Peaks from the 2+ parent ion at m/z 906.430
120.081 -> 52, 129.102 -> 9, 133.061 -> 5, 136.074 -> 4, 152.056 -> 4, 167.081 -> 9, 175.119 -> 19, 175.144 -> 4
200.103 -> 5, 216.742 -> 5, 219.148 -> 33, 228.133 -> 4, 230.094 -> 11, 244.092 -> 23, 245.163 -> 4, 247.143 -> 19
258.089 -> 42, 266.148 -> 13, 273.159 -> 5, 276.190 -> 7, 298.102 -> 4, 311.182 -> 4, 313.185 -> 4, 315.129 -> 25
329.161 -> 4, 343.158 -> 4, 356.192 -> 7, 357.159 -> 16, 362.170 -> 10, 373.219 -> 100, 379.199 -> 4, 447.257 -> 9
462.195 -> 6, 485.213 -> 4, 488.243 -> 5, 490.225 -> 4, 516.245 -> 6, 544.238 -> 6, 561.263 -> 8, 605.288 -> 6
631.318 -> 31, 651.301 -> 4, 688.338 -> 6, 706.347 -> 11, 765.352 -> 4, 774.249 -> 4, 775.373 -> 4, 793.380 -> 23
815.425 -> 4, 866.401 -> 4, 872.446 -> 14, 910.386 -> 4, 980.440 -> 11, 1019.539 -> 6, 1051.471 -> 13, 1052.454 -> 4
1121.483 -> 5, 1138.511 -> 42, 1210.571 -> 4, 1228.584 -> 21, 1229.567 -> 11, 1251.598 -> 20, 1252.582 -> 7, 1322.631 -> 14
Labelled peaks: [(175.119, "y1"), (373.219, "y3"), (488.243, "y4"), (765.352, "y6"), (866.401, "y7"), (980.440, "y8"), (1051.471, "y9"), (1138.511, "y10"), (1251.598, "y11"), (1322.631, "y12"), (247.143, "b2"), (362.170, "b3"), (490.225, "b4"), (561.263, "b5"), (356.192, "y3-NH3"), (1121.483, "y10-NH3"), (544.238, "b5-NH3"), (219.148, "a2"), (200.103, "int(QA)"), (244.092, "int(DQ)"), (313.185, "int(QAI)"), (315.129, "int(DQA)"), (343.158, "int(VDQ)"), (120.081, "immonium F"), (136.074, "immonium Y")]
Peptide call: FVDQAISANTNYDPTR
Certainty: 99%
Mods: none | Chemical formula: C78H118N22O28 | Monoisotopic mass: 1810.8486 Da | Share of listed intensity explained: 56% | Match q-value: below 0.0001 | Measured neutral mass: 1810.845 Da
Likely also present: AGVPC(cam)VPGSDGPLGNDTAK, charge 2, m/z 906.43; its peaks: b3 228.133, b5 485.213, y6 605.288, y8 815.425, y9 872.446, y13 1228.584

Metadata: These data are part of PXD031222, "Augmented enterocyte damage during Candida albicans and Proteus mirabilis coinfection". Organisms in this study: Candida albicans and Proteus mirabilis HI4320. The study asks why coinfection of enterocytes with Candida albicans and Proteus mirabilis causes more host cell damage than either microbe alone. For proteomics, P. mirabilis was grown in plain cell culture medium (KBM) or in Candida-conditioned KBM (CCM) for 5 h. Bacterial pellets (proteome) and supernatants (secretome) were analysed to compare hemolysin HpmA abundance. Experimental condition: strain: HI4320; medium: KBM cell culture medium; treatment: none (unconditioned medium); time: 5 h. For digestion, trypsin was used. Acquisition was done on Q Exactive HF.